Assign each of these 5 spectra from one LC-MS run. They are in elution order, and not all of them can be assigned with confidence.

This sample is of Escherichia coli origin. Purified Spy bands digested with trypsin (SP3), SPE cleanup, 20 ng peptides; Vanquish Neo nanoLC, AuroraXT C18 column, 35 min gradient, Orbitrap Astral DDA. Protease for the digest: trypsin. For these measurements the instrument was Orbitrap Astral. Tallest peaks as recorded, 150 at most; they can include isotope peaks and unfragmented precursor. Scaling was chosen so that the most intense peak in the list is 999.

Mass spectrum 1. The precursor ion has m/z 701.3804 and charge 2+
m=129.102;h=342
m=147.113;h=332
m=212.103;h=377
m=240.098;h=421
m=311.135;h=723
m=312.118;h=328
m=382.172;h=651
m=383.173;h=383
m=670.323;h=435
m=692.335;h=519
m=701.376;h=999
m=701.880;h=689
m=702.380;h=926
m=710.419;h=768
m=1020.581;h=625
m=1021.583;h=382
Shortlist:
- QE[-18.0106]AAPAAAPAPAAGVK (0.35)
Ions assigned: p(2+) = 701.376, p(2+) iso2 = 702.380, y8 = 710.419, b3 = 311.135, p(2+) iso1 = 701.880, b4 = 382.172, y12 = 1020.581, b8 = 692.335, b2 = 240.098, y12 iso1 = 1021.583, a2 = 212.103, y1-H2O = 129.102, y1 = 147.113

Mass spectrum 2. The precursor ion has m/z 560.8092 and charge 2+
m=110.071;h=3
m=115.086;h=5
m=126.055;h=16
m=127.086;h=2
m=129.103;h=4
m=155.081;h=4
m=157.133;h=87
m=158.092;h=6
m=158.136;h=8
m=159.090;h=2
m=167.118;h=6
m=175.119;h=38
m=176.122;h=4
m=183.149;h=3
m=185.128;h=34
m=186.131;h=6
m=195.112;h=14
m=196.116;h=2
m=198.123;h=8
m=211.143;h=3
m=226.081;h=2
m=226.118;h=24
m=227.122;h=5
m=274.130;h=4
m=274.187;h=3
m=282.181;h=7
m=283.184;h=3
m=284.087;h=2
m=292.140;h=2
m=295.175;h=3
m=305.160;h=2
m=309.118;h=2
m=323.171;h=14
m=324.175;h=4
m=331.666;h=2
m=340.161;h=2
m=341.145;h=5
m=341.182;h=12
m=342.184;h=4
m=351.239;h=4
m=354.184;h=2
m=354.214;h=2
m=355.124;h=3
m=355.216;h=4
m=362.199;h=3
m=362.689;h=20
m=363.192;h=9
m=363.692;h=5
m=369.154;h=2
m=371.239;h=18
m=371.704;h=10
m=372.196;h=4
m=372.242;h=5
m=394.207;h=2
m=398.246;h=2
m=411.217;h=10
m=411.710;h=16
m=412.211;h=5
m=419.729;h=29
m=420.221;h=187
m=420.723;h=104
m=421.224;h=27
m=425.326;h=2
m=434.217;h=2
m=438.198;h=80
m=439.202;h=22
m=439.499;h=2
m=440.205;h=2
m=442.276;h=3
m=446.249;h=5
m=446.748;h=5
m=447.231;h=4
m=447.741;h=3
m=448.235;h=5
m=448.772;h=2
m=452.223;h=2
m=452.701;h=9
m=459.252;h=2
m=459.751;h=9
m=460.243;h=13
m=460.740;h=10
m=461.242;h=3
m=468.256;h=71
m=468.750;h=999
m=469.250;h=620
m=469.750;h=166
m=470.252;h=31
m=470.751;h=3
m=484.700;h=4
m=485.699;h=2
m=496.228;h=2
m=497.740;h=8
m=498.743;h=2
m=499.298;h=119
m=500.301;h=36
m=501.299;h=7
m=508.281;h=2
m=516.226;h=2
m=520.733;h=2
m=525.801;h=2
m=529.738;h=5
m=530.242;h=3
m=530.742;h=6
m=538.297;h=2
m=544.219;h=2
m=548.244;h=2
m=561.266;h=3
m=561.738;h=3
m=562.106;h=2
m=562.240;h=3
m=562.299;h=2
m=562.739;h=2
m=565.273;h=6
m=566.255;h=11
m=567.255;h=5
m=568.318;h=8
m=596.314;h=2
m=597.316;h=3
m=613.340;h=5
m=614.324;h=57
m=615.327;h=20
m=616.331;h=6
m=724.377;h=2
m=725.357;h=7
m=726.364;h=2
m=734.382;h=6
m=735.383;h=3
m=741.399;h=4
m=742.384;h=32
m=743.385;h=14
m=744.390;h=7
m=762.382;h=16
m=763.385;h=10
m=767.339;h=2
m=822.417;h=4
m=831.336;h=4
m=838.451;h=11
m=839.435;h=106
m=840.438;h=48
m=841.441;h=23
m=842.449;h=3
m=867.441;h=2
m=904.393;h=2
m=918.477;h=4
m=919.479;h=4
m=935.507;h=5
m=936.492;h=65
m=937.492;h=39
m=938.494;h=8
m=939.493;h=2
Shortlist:
- ALPPQN[+0.9840]GAPVR (0.99)
Ions assigned: y9(2+) = 468.750, y9(2+) iso1 = 469.250, y8(2+) = 420.221, y9(2+) iso2 = 469.750, y5 = 499.298, y8 = 839.435, y8(2+) iso1 = 420.723, a2 = 157.133, int(PPQN[+0.9840]) = 438.198, y9 = 936.492, y6 = 614.324, y8 iso1 = 840.438, y9 iso1 = 937.492, y1 = 175.119, y5 iso1 = 500.301, b2 = 185.128, y7 = 742.384, y9(2+) iso3 = 470.252, y8(2+) iso2 = 421.224, int(PQ) = 226.118, y8 iso2 = 841.441, int(PPQN[+0.9840]) iso1 = 439.202, y6 iso1 = 615.327, y3 = 371.239, y8-NH3(2+) = 411.710, y7 iso1 = 743.385, int(PP) = 195.112, int(PPQ) = 323.171, int(PPQN[+0.9840]GA) = 566.255, int(PQ-CO) = 198.123, y9 iso2 = 938.494, a2 iso1 = 158.136, b3 = 282.181, y7 iso2 = 744.390, y7-NH3 = 725.357, b2-H2O = 167.118, b2 iso1 = 186.131, y1-NH3 = 158.092, y6 iso2 = 616.331, int(PQN[+0.9840]) = 341.145, y8-NH3(2+) iso1 = 412.211, int(PPQN[+0.9840]GA) iso1 = 567.255, int(PQ) iso1 = 227.122, y3 iso1 = 372.242, int(PPQ) iso1 = 324.175, y1 iso1 = 176.122, y8-NH3 = 822.417, y4 = 442.276, b3 iso1 = 283.184, int(LP) = 211.143, y2 = 274.187, int(LP-CO) = 183.149, y8 iso3 = 842.449, int(PP) iso1 = 196.116, y3-NH3 = 354.214, y7-NH3 iso1 = 726.364, y9 iso3 = 939.493, int(PPQN[+0.9840]) iso2 = 440.205

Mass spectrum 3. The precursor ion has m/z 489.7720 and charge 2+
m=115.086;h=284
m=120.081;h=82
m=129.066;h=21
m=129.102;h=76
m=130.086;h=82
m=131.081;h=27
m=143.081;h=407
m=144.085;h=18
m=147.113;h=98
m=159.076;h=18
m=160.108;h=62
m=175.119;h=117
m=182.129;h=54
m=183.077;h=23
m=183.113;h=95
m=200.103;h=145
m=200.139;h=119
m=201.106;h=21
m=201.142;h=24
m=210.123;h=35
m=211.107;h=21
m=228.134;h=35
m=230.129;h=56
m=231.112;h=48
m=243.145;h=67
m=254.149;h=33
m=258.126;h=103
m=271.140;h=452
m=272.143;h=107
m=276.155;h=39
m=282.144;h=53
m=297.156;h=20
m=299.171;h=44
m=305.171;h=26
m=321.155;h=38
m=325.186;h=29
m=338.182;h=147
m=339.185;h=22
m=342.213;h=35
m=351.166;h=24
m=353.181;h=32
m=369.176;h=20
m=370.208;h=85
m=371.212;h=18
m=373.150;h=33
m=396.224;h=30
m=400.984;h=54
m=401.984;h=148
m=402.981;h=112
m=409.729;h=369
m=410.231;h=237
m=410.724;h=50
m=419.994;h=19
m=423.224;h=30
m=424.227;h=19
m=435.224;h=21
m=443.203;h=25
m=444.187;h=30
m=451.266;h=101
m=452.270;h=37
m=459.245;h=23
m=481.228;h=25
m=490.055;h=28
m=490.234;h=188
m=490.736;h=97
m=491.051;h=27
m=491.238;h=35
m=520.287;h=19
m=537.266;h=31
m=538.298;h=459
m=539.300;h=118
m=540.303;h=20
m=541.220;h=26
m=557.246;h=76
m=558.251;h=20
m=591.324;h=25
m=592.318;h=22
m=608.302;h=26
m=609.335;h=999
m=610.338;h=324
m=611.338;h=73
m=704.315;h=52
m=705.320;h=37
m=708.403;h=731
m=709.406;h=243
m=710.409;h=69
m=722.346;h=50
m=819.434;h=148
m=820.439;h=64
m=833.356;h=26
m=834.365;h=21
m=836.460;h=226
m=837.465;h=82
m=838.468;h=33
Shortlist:
- AAQVASLYR (0.99)
Ions assigned: y5 = 609.335, y6 = 708.403, y4 = 538.298, b3 = 271.140, b2 = 143.081, y7-H2O(2+) = 409.729, y5 iso1 = 610.338, a2 = 115.086, y6 iso1 = 709.406, y7-H2O(2+) iso1 = 410.231, y7 = 836.460, y7-NH3 = 819.434, y2 = 338.182, int(AQ) = 200.103, int(QV-CO) = 200.139, y4 iso1 = 539.300, y1 = 175.119, b3 iso1 = 272.143, y3 = 451.266, b4 = 370.208, y7 iso1 = 837.465, y5 iso2 = 611.338, y6 iso2 = 710.409, a3 = 243.145, y7-NH3 iso1 = 820.439, int(AQV) = 299.171, y2-NH3 = 321.155, y3 iso1 = 452.270, int(QV) = 228.134, a4 = 342.213, y7 iso2 = 838.468, b4-NH3 = 353.181, int(AS-CO) = 131.081, y5(2+) = 305.171, y5-H2O = 591.324, int(QV-CO) iso1 = 201.142, y2 iso1 = 339.185, int(ASLY) = 435.224, int(AQ) iso1 = 201.106, y4 iso2 = 540.303, y4-H2O = 520.287, int(AS) = 159.076, b4 iso1 = 371.212, b2 iso1 = 144.085

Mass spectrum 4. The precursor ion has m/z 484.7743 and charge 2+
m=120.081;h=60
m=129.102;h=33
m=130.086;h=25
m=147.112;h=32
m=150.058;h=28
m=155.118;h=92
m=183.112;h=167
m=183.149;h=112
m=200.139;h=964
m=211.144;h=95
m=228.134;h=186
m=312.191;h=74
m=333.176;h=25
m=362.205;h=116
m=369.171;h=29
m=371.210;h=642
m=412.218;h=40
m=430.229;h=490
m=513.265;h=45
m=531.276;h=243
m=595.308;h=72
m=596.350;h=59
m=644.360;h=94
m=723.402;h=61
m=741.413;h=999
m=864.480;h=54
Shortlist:
- NLPLTPADK (0.99)
Ions assigned: y7 = 741.413, a2 = 200.139, y7(2+) = 371.210, y4 = 430.229, y5 = 531.276, b2 = 228.134, y7-H2O(2+) = 362.205, int(LP-CO) = 183.149, int(LP) = 211.144, y6 = 644.360, int(PLT) = 312.191, int(PLTPAD) = 595.308, y7-H2O = 723.402, y5-H2O = 513.265, y4-H2O = 412.218, y1-H2O = 129.102, y1 = 147.112, y3 = 333.176, y1-NH3 = 130.086

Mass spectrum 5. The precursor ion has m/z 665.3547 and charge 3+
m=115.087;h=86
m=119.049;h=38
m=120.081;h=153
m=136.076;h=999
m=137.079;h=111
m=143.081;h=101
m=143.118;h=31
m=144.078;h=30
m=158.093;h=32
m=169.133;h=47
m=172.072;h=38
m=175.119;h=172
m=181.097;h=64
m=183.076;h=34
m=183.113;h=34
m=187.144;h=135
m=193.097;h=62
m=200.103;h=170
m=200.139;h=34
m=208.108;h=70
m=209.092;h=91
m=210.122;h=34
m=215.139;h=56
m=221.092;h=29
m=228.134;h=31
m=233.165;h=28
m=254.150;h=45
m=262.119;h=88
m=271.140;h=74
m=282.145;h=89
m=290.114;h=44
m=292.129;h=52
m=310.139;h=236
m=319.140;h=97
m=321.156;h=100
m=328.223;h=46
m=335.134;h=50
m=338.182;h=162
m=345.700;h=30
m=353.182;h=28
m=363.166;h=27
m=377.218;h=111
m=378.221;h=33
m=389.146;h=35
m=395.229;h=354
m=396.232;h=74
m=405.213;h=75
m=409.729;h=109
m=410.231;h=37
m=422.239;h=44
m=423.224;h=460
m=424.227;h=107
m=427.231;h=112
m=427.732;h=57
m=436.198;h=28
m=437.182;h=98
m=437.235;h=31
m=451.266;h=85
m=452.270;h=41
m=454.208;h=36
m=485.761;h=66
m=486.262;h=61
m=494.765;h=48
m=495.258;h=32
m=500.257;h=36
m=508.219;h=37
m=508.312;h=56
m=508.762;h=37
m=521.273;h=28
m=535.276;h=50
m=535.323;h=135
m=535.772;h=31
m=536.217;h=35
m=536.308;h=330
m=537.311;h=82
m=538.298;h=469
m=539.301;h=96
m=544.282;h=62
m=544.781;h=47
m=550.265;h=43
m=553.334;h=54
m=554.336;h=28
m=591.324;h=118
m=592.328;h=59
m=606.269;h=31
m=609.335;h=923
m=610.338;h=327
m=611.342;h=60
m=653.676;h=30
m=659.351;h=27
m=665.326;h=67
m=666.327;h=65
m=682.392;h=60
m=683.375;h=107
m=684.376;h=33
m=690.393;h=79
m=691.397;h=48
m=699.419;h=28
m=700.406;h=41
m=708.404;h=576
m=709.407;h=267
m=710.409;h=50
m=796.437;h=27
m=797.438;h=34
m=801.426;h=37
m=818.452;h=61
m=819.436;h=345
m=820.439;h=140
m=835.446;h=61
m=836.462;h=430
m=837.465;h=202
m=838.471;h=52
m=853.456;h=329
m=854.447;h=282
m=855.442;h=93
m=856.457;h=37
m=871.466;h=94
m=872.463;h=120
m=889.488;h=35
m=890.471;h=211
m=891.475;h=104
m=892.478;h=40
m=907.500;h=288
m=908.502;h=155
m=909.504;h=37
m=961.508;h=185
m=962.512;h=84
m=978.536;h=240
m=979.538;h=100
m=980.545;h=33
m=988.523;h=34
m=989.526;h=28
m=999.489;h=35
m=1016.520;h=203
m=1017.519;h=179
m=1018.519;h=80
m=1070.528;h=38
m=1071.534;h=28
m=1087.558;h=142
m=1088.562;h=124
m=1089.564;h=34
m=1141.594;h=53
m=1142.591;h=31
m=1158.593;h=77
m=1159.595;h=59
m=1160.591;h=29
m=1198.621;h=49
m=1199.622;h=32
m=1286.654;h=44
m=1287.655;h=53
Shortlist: not identified